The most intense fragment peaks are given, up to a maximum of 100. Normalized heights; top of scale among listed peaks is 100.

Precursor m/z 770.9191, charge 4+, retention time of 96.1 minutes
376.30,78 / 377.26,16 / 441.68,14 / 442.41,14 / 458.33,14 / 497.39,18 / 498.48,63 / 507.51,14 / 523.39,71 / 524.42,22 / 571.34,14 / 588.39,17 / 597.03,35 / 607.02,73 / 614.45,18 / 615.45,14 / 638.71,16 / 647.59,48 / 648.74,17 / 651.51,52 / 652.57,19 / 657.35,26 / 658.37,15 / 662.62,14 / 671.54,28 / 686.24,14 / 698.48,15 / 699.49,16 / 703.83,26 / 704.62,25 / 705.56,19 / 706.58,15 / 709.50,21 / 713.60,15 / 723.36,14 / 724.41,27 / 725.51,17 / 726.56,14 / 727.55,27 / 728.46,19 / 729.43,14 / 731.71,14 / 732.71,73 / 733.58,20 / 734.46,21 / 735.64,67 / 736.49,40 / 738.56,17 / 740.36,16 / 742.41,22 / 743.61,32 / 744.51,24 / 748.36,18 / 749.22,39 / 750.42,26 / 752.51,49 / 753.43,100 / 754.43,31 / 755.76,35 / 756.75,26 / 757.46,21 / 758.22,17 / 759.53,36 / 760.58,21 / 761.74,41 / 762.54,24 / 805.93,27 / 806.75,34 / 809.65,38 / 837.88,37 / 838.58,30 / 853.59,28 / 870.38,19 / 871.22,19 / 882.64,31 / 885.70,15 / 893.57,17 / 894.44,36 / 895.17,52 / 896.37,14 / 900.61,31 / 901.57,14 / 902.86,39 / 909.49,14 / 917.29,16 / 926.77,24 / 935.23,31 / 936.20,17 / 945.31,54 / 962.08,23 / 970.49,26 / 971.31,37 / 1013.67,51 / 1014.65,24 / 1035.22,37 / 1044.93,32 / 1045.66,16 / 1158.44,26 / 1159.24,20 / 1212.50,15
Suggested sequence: (tmt)-WVVNATIQAEEFGITQANIDQFK(tmt)
ID confidence: 99%
Mods: a TMT 6/10/11-plex tag on the N-terminus and a TMT 6/10/11-plex tag on K23
Elemental formula: C135[13C]8H220N32[15N]2O41
Calculated mass: 3079.6384 Da
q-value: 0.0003
Protein's organism: Synechococcus elongatus
Order taken from the database: W1-V3, N4-T6, Q16-A17, N18-I19
Labelled peaks: y1+ (376.30); y1+ M+1 (377.26); b2-H2O+ or y6++ (497.39); y2+ (523.39); y2+ M+1 (524.42); b3+ (614.45); y9++ (647.59); y3+ (651.51); y3+ M+1 (652.57); y11++ (732.71); y12++ (805.93); b12++ (809.65); b13++ (837.88); b14++ (894.44); b6+ (900.61); b6+ M+1 (901.57); y14++ (935.23); b15++ (945.31); y15++ (970.49); b7+ (1013.67); b7+ M+1 (1014.65); b17++ (1044.93); b19++ (1158.44)

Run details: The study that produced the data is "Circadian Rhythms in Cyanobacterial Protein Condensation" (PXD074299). Sample organism: Synechococcus elongatus PCC 7942 = FACHB-805. The sample: strain: PCC 7942; time: dawn; extract: insoluble pellet fraction. The protease used was trypsin. Instrument used: Orbitrap Fusion Lumos. Fragmentation used: CID. Fragments were measured at unit resolution, so match them within 0.5 m/z.